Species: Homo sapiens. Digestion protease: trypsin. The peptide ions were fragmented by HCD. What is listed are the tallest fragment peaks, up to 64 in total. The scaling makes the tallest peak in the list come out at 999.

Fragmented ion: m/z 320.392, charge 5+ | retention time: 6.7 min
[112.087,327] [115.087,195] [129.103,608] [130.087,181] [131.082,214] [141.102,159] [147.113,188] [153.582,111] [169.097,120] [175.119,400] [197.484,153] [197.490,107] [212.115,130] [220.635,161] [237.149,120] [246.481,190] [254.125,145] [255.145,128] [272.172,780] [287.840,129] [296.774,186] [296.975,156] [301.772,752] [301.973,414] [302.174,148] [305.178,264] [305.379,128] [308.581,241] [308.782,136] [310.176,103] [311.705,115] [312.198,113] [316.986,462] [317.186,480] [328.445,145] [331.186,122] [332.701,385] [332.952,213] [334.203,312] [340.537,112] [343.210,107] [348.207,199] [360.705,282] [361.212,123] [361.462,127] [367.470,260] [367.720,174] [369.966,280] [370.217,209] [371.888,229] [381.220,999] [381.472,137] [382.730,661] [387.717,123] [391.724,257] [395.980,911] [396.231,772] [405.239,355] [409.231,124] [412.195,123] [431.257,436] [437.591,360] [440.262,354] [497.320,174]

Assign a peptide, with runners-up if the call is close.
NRPGRRPPARPAPR [high]

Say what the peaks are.
* 272.172 = y2
* 382.730 = y7++
* 317.186 = parent-NH3^5 13C
* 316.986 = parent-NH3^5
* 431.257 = y8++
* 175.119 = y1
* 440.262 = y4
* 112.087 = R-NH3 immonium
* 334.203 = y6++
* 360.705 = b6-NH3++
* 246.481 = b6+++
* 220.635 = y4++
* 254.125 = b2-NH3
* 287.840 = y8+++
* 255.145 = y2-NH3
* 409.231 = b7-NH3++
* 343.210 = y3

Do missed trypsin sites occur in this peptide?
missed=1; after R5.

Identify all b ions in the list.
b6.

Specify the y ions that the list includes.
y1, y2, y3, y4, y6, y7 and y8.